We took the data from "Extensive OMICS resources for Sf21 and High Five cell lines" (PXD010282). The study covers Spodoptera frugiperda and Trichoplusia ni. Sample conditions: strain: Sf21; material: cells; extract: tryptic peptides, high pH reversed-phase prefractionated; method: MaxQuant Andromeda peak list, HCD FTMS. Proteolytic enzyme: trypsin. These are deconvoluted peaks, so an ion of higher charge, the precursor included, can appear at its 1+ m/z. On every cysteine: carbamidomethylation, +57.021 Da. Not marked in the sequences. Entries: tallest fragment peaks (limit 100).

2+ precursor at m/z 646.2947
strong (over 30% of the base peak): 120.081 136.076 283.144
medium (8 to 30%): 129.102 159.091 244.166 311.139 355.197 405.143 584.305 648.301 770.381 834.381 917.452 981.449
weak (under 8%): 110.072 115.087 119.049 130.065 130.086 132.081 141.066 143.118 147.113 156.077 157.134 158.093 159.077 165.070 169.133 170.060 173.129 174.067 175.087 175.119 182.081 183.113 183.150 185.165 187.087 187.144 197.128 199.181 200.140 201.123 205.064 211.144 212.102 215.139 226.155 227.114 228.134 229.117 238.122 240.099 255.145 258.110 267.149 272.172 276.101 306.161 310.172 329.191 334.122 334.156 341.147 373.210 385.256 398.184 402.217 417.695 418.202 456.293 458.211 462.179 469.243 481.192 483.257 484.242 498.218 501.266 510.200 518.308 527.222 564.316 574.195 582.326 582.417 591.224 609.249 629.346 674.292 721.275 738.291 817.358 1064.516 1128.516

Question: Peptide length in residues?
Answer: The peptide is 9 residues long.

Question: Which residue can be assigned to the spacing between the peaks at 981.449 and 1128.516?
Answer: The spacing comes out at 147.067. That corresponds to phenylalanine (F), residue mass 147.068.

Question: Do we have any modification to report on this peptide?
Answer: Yes, namely oxidation on M5.

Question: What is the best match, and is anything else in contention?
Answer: YFFWM[+15.9949]QEPK, 99%

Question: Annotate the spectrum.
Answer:
147.113 y1
244.166 y2
373.210 y3
501.266 y4
648.301 y5
834.381 y6
417.695 y6(2+)
981.449 y7
1128.516 y8
311.139 b2
458.211 b3
129.102 y1-H2O
130.086 y1-NH3
226.155 y2-H2O
355.197 y3-H2O
483.257 y4-H2O
484.242 y4-NH3
584.305 y5-CH4SO
770.381 y6-CH4SO
817.358 y6-NH3
917.452 y7-CH4SO
1064.516 y8-CH4SO
283.144 a2
240.099 internal QE-H2O
258.110 internal QE
276.101 internal M[+15.9949]Q
306.161 internal FW-CO
334.122 internal WM[+15.9949]
334.156 internal FW
405.143 internal M[+15.9949]QE
462.179 internal WM[+15.9949]Q
481.192 internal FWM[+15.9949]
591.224 internal WM[+15.9949]QE
609.249 internal FWM[+15.9949]Q
120.081 immonium F
136.076 immonium Y
159.091 immonium W

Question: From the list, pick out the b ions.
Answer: b2 and b3.

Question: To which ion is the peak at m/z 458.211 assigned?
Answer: The signal at m/z 458.211 is annotated b3: the first 3 residues (YFF), charge 1+.